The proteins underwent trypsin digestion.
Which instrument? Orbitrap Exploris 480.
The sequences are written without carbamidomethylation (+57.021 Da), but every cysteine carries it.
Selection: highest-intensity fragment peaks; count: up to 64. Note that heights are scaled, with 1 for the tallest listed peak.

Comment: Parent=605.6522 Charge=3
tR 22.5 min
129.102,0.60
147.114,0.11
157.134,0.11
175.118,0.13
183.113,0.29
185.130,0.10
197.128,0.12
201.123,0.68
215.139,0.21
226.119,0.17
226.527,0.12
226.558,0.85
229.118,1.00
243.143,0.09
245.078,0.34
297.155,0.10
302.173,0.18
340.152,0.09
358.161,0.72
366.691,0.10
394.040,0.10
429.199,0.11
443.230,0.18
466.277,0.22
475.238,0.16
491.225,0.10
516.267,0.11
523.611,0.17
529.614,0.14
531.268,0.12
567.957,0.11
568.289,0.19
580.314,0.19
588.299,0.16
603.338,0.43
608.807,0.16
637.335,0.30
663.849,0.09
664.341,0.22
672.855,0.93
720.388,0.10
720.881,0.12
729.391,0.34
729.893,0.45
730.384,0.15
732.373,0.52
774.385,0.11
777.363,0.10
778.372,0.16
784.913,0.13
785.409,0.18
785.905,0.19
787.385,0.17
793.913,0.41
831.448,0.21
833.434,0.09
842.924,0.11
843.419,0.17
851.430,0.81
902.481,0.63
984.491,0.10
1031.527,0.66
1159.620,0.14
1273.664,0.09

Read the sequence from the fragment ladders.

Neutral mass 1813.935 Da (precursor m/z 605.6522, 3+).

y ions read from the C-terminal end; the starting point is water plus a proton (19.018):
y1 147.114: +128.096 = K
y3 466.277: +319.163 = perhaps R + Y (order unknown)
y4 603.338: +137.061 = H
y5 732.373: +129.035 = E
y6 831.448: +99.075 = V
y7 902.481: +71.033 = A
y8 1031.527: +129.046 = E
y9 1159.620: +128.093 = K
y10 1273.664: +114.044 = N
Spacing between the final y ion and MH+: 541.28 = a gap that this step does not resolve

b ions, from the N-terminus, starting at a proton (1.007):
b2 229.118: +228.111 = perhaps D + L/I, or E + V, or M + P (order unknown)
b3 358.161: +129.043 = E
b 984.491: +626.330 = a gap that this step does not resolve

Across the two ladders, b 358.161 to the complement of y 1273.664: 184.12 = perhaps A + L/I (order unknown)

Putting the steps together: (228.111 Da)E(184.12 Da)NKEAVEH(319.163 Da)K. This is not a full sequence.

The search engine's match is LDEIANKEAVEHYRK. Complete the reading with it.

LD accounts for the 228.111 gap (calc. 228.111).
IA accounts for the 184.12 gap (calc. 184.121).
YR accounts for the 319.163 gap (calc. 319.164).
Its calculated mass is 1813.932 Da, and the precursor gives 1813.935.

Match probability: 99%
Explained peaks: 129.102 y(1)-H2O+; 147.114 y(1)+; 157.134 internal-IA-CO; 185.130 internal-IA; 201.123 a(2)+; 229.118 b(2)+; 243.143 internal-NK; 245.078 internal-DE; 302.173 y(4)++; 340.152 b(3)-H2O+; 358.161 b(3)+; 366.691 y(5)++; 429.199 internal-DEIA; 443.230 y(7)-NH3++; 466.277 y(3)+; 516.267 y(8)++; 529.614 y(13)+++; 567.957 y(14)+++; 568.289 y(14)+++ iso1; 580.314 y(9)++; 603.338 y(4)+; 637.335 y(10)++; 663.849 y(11)-H2O++; 664.341 y(11)-NH3++; 672.855 y(11)++; 720.388 y(12)-H2O++; 720.881 y(12)-NH3++; 729.391 y(12)++; 729.893 y(12)++ iso1; 732.373 y(5)+; 784.913 y(13)-H2O++; 785.409 y(13)-NH3++; 785.905 y(13)-NH3++ iso1; 793.913 y(13)++; 831.448 y(6)+; 842.924 y(14)-NH3++; 843.419 y(14)-NH3++ iso1; 851.430 y(14)++; 902.481 y(7)+; 984.491 b(9)+; 1031.527 y(8)+; 1159.620 y(9)+; 1273.664 y(10)+